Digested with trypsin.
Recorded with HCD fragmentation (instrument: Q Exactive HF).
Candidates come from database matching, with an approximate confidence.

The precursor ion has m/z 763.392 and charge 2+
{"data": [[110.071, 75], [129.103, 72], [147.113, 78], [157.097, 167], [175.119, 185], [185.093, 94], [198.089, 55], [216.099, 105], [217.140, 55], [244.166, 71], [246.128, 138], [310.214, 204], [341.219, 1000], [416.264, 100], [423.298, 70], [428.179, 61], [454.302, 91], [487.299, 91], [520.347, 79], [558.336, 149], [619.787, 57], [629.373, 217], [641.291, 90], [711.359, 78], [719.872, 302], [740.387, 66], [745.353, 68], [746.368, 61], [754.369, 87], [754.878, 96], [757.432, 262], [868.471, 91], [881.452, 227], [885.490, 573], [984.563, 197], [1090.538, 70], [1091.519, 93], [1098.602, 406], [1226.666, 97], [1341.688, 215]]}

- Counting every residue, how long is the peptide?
  Its length is 15 residues.

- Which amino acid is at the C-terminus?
  R, that is, arginine.

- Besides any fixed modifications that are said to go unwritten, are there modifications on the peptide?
  Yes. On the peptide: deamidation on N3.

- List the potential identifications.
  1. SPN[Deamidated]QNVQQAAAGALR [high, 98%]

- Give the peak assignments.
  * 157.097 = a2+
* 175.119 = y1+
* 185.093 = b2+
* 416.264 = y4+
* 428.179 = b4+
* 487.299 = y5+
* 558.336 = y6+
* 629.373 = y7+
* 641.291 = b6+
* 711.359 = y14-NH3++
* 719.872 = y14++
* 754.878 = precursor-NH3++
* 757.432 = y8+
* 868.471 = y9-NH3+
* 885.490 = y9+
* 984.563 = y10+
* 1098.602 = y11+
* 1226.666 = y12+
* 1341.688 = y13+

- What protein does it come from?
  Plakophilin-1 (PKP1, Q28161), residues 299 to 313.

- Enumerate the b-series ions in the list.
  b2, b4 and b6.